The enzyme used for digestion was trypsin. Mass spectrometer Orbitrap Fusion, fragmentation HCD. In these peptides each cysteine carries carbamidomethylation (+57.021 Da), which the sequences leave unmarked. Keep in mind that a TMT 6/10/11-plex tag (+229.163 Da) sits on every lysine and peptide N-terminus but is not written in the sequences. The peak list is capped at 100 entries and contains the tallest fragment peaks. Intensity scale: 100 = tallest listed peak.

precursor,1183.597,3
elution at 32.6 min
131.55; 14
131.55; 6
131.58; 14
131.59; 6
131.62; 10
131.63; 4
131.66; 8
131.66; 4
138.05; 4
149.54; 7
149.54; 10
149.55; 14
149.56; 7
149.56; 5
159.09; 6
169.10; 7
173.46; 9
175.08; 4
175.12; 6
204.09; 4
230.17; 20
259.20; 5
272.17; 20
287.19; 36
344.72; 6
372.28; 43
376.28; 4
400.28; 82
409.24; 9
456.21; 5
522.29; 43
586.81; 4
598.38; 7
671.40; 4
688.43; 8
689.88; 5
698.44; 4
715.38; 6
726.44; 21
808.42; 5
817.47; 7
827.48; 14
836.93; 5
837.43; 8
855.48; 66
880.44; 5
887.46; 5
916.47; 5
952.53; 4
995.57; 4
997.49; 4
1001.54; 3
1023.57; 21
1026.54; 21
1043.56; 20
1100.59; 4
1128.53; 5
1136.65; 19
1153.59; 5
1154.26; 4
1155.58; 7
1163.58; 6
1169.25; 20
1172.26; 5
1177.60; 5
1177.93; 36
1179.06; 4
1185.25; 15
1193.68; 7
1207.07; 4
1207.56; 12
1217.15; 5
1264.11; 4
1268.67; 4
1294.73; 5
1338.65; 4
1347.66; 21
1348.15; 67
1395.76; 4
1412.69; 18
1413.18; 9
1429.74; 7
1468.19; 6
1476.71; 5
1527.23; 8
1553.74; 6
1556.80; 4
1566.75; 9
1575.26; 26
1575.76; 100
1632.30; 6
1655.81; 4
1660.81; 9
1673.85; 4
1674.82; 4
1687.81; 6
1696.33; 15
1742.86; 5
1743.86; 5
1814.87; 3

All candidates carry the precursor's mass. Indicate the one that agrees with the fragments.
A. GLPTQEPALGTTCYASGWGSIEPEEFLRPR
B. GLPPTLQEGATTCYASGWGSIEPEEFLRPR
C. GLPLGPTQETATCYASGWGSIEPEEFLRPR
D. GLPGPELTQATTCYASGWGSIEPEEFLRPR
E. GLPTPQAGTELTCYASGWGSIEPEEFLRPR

A

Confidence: 99%
What each peak is: imm. W at 159.09, PA internal at 169.10, y1 at 175.12, tag ion at 230.17, a1 at 259.20, y2 at 272.17, b1 at 287.19, y5^2 at 344.72, a2 at 372.28, b2 at 400.28, y6^2 at 409.24, PTQE internal at 456.21, y8^2 at 522.29, y9^2 at 586.81, b4 at 598.38, y5-NH3 at 671.40, y5 at 688.43, a5 at 698.44, y12^2 at 715.38, b5 at 726.44, y13^2 at 808.42, y6 at 817.47, a6 at 827.48, y14^2 at 836.93, y14^2 isotope at 837.43, b6 at 855.48, y15^2 at 880.44, b7 at 952.53, a8 at 995.57, y17^2 at 997.49, b8 at 1023.57, y8-NH3 at 1026.54, y8 at 1043.56, b9 at 1136.65, y9-NH3 at 1155.58, prec-NH3^3 at 1177.93, b10 at 1193.68, y21^2 at 1207.07, y21^2 isotope at 1207.56, y10-NH3 at 1268.67, b11 at 1294.73, y24-H2O^2 at 1338.65, y24^2 at 1347.66, b12 at 1395.76, y12 at 1429.74, y28-NH3^2 at 1566.75, y28^2 at 1575.26, y14-NH3 at 1655.81, y15-NH3 at 1742.86, y15-NH3 isotope at 1743.86